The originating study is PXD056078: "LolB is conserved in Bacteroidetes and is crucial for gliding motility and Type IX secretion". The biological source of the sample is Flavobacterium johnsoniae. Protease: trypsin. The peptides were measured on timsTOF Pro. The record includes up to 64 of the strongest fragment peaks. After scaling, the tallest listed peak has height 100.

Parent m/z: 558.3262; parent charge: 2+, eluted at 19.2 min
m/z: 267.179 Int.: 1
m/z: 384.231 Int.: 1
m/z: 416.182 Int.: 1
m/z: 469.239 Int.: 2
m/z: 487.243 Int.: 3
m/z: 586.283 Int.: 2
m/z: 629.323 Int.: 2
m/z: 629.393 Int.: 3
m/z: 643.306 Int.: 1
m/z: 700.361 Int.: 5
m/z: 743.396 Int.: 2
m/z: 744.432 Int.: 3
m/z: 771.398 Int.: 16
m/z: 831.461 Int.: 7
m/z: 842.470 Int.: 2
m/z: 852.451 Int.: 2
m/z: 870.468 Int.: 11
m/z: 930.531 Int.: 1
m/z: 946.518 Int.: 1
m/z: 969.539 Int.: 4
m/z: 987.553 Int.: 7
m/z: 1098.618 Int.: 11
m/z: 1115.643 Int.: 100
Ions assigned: 267.179 b3-H2O, 469.239 b5-H2O, 487.243 b5, 629.323 b7, 629.393 y7, 700.361 b8, 744.432 y8, 771.398 b9, 831.461 y9, 842.470 a10, 852.451 b10-H2O, 870.468 b10, 930.531 y10, 969.539 b11, 987.553 y11, 1115.643 prec
Peptide call: KGVSDAAAAVVK (prob. 0.99)
Elemental formula: C48H86N14O16
Monoisotopic mass: 1114.6346 Da
Mass error: +2.9 ppm
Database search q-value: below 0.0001
Protein match: TonB-dependent receptor (Fjoh_0545, A5FMJ2)
Position in protein: 148-159
Taxon: Flavobacterium johnsoniae